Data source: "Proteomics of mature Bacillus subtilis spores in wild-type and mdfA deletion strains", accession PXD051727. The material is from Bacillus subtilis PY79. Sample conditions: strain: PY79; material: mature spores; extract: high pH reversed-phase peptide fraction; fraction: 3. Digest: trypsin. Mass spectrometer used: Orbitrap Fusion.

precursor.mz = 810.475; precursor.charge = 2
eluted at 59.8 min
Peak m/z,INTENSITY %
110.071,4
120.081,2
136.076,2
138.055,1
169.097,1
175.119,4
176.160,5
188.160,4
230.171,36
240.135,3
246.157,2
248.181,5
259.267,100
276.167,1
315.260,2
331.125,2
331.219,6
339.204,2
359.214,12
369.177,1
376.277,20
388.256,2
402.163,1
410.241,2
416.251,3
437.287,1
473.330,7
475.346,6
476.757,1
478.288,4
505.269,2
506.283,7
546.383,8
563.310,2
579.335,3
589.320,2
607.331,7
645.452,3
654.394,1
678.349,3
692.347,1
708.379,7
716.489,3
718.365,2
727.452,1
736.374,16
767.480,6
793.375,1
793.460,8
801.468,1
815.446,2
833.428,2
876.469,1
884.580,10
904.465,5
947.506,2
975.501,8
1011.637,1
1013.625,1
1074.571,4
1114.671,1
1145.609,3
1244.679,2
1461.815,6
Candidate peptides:
1. [TMT6plex]-EFTEPAAVAVK[TMT6plex] (very strong)
From protein: Bifunctional purine biosynthesis protein PurH (purH, P12048)
Residues: 264-274
Assigned peaks: 376.277 is y1+ | 475.346 is y2+ | 546.383 is y3+ | 645.452 is y4+ | 716.489 is y5+ | 884.580 is y7+ | 1013.625 is y8+ | 1114.671 is y9+ | 359.214 is b1+ | 506.283 is b2+ | 607.331 is b3+ | 736.374 is b4+ | 833.428 is b5+ | 904.465 is b6+ | 975.501 is b7+ | 1074.571 is b8+ | 1145.609 is b9+ | 1244.679 is b10+ | 589.320 is b3-H2O+ | 718.365 is b4-H2O+ | 331.219 is a1+ | 478.288 is a2+ | 579.335 is a3+ | 708.379 is a4+ | 876.469 is a6+ | 947.506 is a7+ | 801.468 is prec-H2O++ | 240.135 is int. PAA | 339.204 is int. PAAV | 369.177 is int. EPAA | 410.241 is int. PAAVA | 120.081 is F immonium | 230.171 is tag ion